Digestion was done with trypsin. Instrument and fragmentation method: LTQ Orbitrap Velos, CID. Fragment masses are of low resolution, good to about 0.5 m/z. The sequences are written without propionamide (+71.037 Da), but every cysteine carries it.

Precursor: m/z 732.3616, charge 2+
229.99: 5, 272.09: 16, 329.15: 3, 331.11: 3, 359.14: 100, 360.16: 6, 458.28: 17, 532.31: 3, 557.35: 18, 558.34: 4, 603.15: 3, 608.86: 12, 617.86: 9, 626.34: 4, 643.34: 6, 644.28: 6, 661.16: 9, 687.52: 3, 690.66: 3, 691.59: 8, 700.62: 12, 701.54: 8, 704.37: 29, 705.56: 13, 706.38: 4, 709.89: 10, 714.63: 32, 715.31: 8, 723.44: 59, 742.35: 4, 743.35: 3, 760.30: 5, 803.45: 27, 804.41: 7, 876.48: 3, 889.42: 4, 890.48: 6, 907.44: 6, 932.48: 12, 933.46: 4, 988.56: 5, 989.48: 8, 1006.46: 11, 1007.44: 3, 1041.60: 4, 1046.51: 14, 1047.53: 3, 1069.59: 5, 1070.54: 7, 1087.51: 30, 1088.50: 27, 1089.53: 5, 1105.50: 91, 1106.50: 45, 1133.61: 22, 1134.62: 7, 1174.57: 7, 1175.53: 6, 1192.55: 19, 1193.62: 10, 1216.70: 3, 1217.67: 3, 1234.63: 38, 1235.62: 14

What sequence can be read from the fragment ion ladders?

The precursor is at m/z 732.3616, its charge is 2+, and its neutral mass is 1462.709 Da.

y series, C-terminal end first, starting from the mass of water plus a proton (19.018):
y2 272.09: +253.07 = possibly P + R
y3 359.14: +87.05 = S
y4 458.28: +99.14 = V
y5 557.35: +99.07 = V
y6 704.37: +147.02 = possibly F, or M(+15.99)
y7 803.45: +99.08 = V
y8 932.48: +129.03 = E
y9 1046.51: +114.03 = N
y10 1133.61: +87.10 = S
y11 1234.63: +101.02 = T
Last y -> MH+ (whole peptide): 229.09 = possibly D + N, or K/Q + T

b series, N-terminal end first, starting from the mass of a proton (1.007):
b2 229.99: +228.98 = possibly D + N, or K/Q + T
b3 331.11: +101.12 = T
b5 532.31: +201.20 = possibly N + S
b6 661.16: +128.85 = E
b7 760.30: +99.14 = V
b8 907.44: +147.14 = possibly F, or M(+15.99)
b9 1006.46: +99.02 = V
b10 1105.50: +99.04 = V
b11 1192.55: +87.05 = S
Gap from the last b ion to MH+ - H2O: 253.16 = possibly P + R

Sequence with mass gaps: [gap 228.98]TSNEV[gap 147.14]VVS[gap 253.07].

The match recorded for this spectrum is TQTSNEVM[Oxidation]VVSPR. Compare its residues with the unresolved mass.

228.98: TQ, 229.106 by calculation
147.14: M[Oxidation], 147.035 by calculation
253.07: PR, 253.154 by calculation
Peptide mass: 1462.709 Da (calculated).

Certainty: almost certain
Marked peaks: b2 at 229.99, y2 at 272.09, b3 at 331.11, y3 at 359.14, y3 13C at 360.16, y4 at 458.28, b5 at 532.31, y5 at 557.35, y5 13C at 558.34, y11-H2O++ at 608.86, y11++ at 617.86, b6-H2O at 643.34, b6 at 661.16, y6 at 704.37, y6 13C at 705.56, prec-H2O++ at 723.44, b7-H2O at 742.35, b7 at 760.30, y7 at 803.45, y7 13C at 804.41, b8-H2O at 889.42, b8-NH3 at 890.48, b8 at 907.44, y8 at 932.48, y8 13C at 933.46, b9-H2O at 988.56, b9-NH3 at 989.48, b9 at 1006.46, b9 13C at 1007.44, y9 at 1046.51, y9 13C at 1047.53, b10-H2O at 1087.51, b10 at 1105.50, b10 13C at 1106.50, y10 at 1133.61, y10 13C at 1134.62, b11-H2O at 1174.57, b11 at 1192.55, b11 13C at 1193.62, y11-H2O at 1216.70, y11 at 1234.63, y11 13C at 1235.62